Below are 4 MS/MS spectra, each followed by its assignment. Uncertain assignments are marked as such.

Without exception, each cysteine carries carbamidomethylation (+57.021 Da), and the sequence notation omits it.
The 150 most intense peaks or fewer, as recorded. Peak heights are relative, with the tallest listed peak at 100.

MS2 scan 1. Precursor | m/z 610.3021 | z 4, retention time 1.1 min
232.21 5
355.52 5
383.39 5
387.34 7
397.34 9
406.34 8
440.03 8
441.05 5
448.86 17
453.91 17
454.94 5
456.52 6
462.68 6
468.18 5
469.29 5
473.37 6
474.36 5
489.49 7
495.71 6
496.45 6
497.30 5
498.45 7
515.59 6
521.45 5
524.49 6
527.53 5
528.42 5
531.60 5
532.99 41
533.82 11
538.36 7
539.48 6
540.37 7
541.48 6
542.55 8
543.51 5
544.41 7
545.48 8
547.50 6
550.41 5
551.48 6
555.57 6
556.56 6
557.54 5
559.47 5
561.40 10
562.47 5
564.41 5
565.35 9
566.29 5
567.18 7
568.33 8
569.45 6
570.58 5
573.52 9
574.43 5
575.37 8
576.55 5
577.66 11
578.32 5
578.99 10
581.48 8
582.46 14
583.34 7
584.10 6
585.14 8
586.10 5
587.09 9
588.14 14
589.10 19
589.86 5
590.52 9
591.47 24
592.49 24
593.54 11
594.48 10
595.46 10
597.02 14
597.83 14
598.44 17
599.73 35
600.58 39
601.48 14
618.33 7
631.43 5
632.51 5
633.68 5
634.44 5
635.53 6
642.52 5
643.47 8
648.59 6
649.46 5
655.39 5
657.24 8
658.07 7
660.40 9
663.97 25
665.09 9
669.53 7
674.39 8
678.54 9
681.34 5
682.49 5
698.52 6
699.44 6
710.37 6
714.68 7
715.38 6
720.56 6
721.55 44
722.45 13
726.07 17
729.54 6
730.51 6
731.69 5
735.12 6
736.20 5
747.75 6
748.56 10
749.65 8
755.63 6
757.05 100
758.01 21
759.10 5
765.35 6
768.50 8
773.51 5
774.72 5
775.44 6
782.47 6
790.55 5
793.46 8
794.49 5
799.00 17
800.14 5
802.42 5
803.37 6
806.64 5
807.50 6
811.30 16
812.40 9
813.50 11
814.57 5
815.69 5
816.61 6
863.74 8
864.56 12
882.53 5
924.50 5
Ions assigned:
- 232.21: y2
- 561.40: y5
- 674.39: y6
- 803.37: y7
- 663.97: y12++
- 721.55: y13++
- 757.05: y14++
- 813.50: y15++
- 469.29: b4
- 710.37: b6
- 811.30: b7
- 406.34: b7++
- 924.50: b8
- 793.46: b7-H2O
- 582.46: b5 or b16-H2O+++
- 794.49: b7-H2O isotope
- 812.40: b7 isotope
Best match: IM(ox)AHIQTIADGDLTHEIEAEGR selected as M+2
Est. probability: 75%
Other candidates: IMAH(ox)IQTIADGDLTHEIEAEGR selected as M+2, probability 20%

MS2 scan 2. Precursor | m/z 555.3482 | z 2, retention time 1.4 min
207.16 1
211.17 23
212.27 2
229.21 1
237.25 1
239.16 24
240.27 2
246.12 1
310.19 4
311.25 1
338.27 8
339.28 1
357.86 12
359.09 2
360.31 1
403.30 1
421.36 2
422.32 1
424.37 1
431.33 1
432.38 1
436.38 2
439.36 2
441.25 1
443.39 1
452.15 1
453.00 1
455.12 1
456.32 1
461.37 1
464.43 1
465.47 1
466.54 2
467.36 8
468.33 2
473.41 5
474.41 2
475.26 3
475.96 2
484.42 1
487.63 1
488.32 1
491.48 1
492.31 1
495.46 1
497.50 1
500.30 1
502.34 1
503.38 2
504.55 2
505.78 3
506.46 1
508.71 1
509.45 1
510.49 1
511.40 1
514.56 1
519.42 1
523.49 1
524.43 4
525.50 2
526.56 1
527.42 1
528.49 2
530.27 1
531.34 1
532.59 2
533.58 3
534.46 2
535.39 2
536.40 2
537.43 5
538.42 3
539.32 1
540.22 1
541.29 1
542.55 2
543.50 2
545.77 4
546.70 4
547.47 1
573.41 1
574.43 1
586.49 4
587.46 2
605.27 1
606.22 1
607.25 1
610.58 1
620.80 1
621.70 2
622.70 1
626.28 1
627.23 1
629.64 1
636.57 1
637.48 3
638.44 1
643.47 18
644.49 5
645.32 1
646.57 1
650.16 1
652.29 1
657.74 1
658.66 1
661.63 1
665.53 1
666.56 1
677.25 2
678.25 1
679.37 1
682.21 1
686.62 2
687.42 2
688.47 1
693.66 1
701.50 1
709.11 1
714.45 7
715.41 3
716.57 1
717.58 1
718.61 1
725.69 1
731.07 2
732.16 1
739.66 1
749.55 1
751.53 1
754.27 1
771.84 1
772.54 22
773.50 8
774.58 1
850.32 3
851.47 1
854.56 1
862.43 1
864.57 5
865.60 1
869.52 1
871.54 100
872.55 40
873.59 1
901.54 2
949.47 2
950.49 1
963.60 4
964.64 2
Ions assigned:
- 473.41: y4
- 586.49: y5
- 643.47: y6
- 772.54: y7
- 871.54: y8
- 239.16: b2
- 338.27: b3
- 467.36: b4
- 524.43: b5
- 637.48: b6
- 864.57: b8
- 963.60: b9
- 211.17: a2
- 439.36: a4
- 468.33: b4 isotope
- 525.50: b5 isotope
- 587.46: y5 isotope
- 638.44: b6 isotope
- 644.49: y6 isotope
- 773.50: y7 isotope
- 865.60: b8 isotope
- 872.55: y8 isotope
- 964.64: b9 isotope
Best match: (+26)-VIVEGINLVK
Est. probability: 85%

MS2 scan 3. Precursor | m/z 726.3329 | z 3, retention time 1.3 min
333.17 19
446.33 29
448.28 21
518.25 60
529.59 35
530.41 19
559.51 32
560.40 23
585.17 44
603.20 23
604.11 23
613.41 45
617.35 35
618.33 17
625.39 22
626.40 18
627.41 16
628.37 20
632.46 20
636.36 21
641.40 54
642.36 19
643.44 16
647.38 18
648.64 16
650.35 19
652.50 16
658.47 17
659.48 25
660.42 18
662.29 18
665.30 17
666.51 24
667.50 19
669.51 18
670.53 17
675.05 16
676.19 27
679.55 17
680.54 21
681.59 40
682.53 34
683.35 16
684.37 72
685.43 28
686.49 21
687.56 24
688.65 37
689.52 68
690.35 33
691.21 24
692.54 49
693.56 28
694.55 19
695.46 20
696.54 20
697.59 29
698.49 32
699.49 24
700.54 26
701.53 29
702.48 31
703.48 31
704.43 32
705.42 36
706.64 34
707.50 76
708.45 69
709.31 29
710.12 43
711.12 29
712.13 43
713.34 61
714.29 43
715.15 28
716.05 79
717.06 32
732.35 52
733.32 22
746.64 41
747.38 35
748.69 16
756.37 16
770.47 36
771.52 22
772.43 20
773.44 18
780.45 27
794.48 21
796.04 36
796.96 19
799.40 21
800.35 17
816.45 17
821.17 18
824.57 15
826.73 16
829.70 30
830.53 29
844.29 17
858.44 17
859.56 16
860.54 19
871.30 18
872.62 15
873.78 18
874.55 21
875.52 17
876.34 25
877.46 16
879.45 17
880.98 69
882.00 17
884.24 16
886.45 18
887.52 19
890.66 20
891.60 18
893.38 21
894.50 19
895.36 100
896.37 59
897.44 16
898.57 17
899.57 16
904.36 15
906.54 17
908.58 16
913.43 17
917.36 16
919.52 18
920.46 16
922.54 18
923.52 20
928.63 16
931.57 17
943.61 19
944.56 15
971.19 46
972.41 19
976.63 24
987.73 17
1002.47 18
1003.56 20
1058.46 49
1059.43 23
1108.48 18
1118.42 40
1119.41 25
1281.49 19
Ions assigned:
- 518.25: y4
- 617.35: y5
- 732.35: y6
- 895.36: y7
- 1058.46: y8
- 603.20: y9++
- 689.52: y11++
- 746.64: y12++
- 684.37: b7
- 799.40: b8
- 1118.42: b11
- 1281.49: b12
- 641.40: b12++
- 780.45: b14++
- 887.52: b16++
- 618.33: y5 isotope
- 685.43: b7 isotope
- 733.32: y6 isotope
- 896.37: y7 isotope
- 1059.43: y8 isotope
- 1119.41: b11 isotope
Best match: M(ox)AIGPVVDN(deam)GFYYDVDLDR selected as M+1
Est. probability: 90%

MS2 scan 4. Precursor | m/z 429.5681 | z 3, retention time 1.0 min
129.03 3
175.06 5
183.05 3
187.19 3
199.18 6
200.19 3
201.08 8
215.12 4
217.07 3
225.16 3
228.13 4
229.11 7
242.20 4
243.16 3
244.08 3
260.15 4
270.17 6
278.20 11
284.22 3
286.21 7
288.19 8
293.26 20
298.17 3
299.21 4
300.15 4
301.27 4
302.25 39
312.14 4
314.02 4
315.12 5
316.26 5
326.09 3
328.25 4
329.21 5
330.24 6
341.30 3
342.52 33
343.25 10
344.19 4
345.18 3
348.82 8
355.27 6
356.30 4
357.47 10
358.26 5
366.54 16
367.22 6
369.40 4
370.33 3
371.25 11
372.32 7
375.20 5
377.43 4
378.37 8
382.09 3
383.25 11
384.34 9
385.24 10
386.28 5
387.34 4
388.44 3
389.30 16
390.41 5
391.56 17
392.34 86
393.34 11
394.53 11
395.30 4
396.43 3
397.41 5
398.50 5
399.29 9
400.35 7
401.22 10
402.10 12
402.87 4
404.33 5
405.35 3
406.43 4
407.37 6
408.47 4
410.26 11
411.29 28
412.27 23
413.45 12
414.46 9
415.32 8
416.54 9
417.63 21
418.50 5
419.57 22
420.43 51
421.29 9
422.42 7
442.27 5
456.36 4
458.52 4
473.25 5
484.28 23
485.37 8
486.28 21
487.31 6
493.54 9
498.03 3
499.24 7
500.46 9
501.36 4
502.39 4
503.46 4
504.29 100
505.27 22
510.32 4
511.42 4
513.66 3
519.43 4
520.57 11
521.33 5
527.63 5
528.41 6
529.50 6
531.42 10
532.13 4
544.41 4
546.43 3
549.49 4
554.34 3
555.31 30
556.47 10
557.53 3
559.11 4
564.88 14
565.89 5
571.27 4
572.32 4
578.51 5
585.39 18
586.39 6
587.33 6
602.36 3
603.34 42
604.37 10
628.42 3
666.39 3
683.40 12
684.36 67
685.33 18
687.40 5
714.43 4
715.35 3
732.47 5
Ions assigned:
- 288.19: y2
- 389.30: y3
- 504.29: y4
- 603.34: y5
- 302.25: y5++
- 229.11: b2
- 300.15: b3
- 484.28: b5
- 555.31: b6
- 278.20: b6++
- 684.36: b7
- 342.52: b7++
- 392.34: b8++
- 500.46: b10++
- 486.28: y4-H2O
- 201.08: a2
- 371.25: b4 or y3-H2O
- 390.41: y3 isotope
- 485.37: b5 isotope
- 487.31: y4-H2O isotope
- 505.27: y4 isotope
- 556.47: b6 isotope
- 604.37: y5 isotope
- 685.33: b7 isotope
Best match: IDAALAQ(deam)VDTLR
Est. probability: 98%

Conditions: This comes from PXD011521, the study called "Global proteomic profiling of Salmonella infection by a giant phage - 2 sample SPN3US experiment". Digest: trypsin. The data come from LTQ Orbitrap Velos. Fragment tolerance: 0.5 m/z.